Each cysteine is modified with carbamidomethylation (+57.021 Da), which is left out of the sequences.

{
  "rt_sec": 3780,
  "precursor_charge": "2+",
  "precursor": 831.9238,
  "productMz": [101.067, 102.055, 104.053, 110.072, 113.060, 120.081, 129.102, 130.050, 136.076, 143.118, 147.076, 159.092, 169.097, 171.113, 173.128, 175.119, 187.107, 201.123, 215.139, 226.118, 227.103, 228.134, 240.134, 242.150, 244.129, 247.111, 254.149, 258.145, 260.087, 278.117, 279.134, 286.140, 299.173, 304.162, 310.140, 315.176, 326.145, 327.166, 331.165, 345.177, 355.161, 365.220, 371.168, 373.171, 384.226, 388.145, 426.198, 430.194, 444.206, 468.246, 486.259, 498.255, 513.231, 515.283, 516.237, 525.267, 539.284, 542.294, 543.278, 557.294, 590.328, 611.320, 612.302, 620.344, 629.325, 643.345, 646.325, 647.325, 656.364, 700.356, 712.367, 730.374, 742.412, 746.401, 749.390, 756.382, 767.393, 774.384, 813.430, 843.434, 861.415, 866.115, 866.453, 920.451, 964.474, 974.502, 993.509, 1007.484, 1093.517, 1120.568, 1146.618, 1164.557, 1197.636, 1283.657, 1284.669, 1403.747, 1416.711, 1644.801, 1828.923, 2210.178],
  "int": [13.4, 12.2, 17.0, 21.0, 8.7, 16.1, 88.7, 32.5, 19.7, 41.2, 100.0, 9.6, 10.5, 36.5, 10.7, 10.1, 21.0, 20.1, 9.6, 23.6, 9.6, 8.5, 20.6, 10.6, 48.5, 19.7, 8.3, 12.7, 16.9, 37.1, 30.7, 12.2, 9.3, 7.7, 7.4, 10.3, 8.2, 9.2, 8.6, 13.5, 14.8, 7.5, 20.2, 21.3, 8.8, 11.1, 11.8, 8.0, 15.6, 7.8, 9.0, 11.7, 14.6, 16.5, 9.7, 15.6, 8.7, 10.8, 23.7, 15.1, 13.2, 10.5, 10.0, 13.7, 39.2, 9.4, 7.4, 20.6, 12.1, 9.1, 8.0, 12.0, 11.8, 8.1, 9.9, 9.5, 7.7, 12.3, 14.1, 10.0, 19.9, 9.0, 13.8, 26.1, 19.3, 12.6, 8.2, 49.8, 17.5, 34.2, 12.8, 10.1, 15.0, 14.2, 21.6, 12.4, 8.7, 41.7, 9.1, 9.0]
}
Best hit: AVSDGLLSGNEKITMQ (very high)
Modifications: none | Formula: C69H119N19O26S | Precursor mass error: +2.2 ppm | Backbone bonds with an ion: 12 of 15 | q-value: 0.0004 | Protein match: Keratin, type I cytoskeletal 19 (Krt19, P19001) | Taxon: Mus musculus | Order not fixed by the main ion series: A1-V2, G9-N10, K12-I13
Fragment matches: imm. E at 102.055, imm. M at 104.053, y1-NH3+ at 130.050, a2+ at 143.118, y1+ at 147.076, b2+ at 171.113, b3-H2O+ at 240.134, b3+ at 258.145, SDG internal at 260.087, y2+ at 278.117, DGL internal at 286.140, a4+ at 345.177, b4-H2O+ at 355.161, b4+ at 373.171, SGNE internal at 388.145, b5+ at 430.194, a6+ at 515.283, b6-H2O+ at 525.267, b6+ at 543.278, y5+ at 620.344, b7+ at 656.364, y6+ at 749.390, y8+ at 920.451, y9+ at 1007.484, y10+ at 1120.568, b13+ at 1284.669

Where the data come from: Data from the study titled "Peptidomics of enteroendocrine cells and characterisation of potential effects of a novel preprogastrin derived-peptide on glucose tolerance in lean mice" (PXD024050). Sample source (organism): Mus musculus. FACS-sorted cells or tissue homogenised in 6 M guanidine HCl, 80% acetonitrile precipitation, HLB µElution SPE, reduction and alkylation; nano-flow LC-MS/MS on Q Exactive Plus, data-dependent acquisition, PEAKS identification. Measurement was carried out with no protease digestion.